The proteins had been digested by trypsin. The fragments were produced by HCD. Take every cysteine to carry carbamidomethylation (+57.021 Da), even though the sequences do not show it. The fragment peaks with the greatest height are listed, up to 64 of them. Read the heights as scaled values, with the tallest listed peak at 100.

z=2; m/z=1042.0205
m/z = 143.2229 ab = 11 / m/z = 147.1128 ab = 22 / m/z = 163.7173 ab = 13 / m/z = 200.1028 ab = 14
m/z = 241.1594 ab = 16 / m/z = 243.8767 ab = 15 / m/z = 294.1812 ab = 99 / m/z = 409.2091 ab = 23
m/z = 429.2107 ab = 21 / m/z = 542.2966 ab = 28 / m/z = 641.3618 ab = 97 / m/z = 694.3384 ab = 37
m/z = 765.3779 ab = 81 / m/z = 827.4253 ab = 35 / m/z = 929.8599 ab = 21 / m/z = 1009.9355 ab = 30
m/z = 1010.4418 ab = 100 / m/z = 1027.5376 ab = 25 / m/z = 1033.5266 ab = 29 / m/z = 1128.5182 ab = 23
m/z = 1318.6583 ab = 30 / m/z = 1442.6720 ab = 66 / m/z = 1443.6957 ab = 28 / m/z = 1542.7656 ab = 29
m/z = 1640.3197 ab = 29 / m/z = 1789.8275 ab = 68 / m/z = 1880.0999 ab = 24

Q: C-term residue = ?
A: Lysine [K].

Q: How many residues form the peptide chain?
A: Length: 20 residues.

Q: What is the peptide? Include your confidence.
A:
  KGGGEIVADLSYQAGDIDFK | 0.99

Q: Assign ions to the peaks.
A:
- 147.1128: y1
- 200.1028: int(QA)
- 294.1812: y2
- 409.2091: y3
- 429.2107: b5
- 542.2966: b6
- 641.3618: b7
- 694.3384: y6
- 765.3779: y7
- 827.4253: b9
- 1027.5376: b11
- 1033.5266: parent-17^2+
- 1318.6583: b13
- 1442.6720: y13
- 1789.8275: b18

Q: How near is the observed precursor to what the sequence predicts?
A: Compared with the calculated m/z (1042.0208), the error amounts to -0.2 ppm.